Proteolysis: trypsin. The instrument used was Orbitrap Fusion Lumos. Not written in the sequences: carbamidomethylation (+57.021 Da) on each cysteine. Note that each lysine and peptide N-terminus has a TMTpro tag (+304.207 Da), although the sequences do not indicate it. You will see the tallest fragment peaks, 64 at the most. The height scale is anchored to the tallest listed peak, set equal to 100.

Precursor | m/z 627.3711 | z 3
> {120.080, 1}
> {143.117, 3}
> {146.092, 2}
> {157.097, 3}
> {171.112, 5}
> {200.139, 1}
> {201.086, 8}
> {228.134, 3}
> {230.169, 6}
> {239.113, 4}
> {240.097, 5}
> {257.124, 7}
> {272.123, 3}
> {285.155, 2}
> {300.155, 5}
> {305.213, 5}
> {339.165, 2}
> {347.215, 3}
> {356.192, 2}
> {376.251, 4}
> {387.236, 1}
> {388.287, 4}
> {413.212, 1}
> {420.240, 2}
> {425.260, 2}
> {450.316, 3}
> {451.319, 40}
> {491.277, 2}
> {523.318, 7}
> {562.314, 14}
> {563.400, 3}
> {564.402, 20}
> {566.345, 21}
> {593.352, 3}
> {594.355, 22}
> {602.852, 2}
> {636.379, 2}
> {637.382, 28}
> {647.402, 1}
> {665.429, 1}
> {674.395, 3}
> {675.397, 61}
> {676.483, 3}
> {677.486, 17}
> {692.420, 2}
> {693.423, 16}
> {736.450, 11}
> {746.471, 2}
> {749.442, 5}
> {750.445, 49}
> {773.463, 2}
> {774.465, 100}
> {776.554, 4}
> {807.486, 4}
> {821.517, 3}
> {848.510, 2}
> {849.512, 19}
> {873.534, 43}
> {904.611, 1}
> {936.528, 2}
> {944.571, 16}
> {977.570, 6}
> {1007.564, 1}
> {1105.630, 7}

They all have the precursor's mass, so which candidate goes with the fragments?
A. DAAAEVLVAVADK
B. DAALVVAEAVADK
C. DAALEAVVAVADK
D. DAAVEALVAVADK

Answer: B (DAALVVAEAVADK).

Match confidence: confident
Identified fragments: y(1) +K at 451.319 | y(2) +D at 566.345 | y(3) +A at 637.382 | y(4) +V at 736.450 | y(5) +A at 807.486 | y(6) +E at 936.528 | y(7) +A at 1007.564 | b(1) +D at 420.240 | b(2) +A at 491.277 | b(3) +A at 562.314 | b(4) +L at 675.397 | b(5) +V at 774.465 | b(6) +V at 873.534 | b(7) +A at 944.571 | y(9)-18^2 at 594.355 | a(4) at 647.402 | a(5) at 746.471 | internal-VA-28 at 143.117 | internal-VA at 171.112 | internal-AE at 201.086 | internal-AEA at 272.123 | internal-VAE at 300.155 | cleaved tag at 305.213
Looks chimeric with: AFAVGVQQVLLK (3+, m/z 627.73): b(2) at 523.318 | y(2) at 564.402 | y(3) at 677.486 | b(4) at 693.423 | b(5) at 750.445 | y(4) at 776.554 | b(6) at 849.512 | y(5) at 904.611 | b(7) at 977.570 | b(8) at 1105.630